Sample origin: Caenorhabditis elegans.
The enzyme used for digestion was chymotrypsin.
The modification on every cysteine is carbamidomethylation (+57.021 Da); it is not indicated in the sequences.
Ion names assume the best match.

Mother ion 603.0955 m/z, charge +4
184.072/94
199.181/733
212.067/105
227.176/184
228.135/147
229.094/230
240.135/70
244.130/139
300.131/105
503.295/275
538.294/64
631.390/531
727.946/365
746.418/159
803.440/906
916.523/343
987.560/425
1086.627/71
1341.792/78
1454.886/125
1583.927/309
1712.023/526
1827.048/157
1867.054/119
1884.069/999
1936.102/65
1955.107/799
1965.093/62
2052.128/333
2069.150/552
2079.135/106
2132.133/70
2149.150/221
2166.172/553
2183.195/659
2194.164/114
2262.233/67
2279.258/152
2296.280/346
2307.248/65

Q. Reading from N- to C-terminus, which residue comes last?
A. Leucine or isoleucine, written L/I.

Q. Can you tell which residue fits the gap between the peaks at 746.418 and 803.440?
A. The observed gap, 57.022, agrees with the residue mass of glycine (G), 57.021.

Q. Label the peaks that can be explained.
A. y5 503.295 | y6 631.390 | y7 746.418 | y8 803.440 | y9 916.523 | y10 987.560 | y11 1086.627 | y13 1341.792 | y14 1454.886 | y14²⁺ 727.946 | y15 1583.927 | y16 1712.023 | y17 1827.048 | y18 1884.069 | y19 1955.107 | y20 2069.150 | y21 2183.195 | y22 2296.280 | b2 227.176 | y18-NH3 1867.054 | y20-NH3 2052.128 | y21-NH3 2166.172 | y22-NH3 2279.258 | a2 199.181 | int(LN) 228.135 | int(NN) 229.094 | int(DK) 244.130 | int(NNA) 300.131

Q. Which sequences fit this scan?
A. ILNNAGDKEIRVVAIGDKSRAGL [0.99]

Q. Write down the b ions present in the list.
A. b2.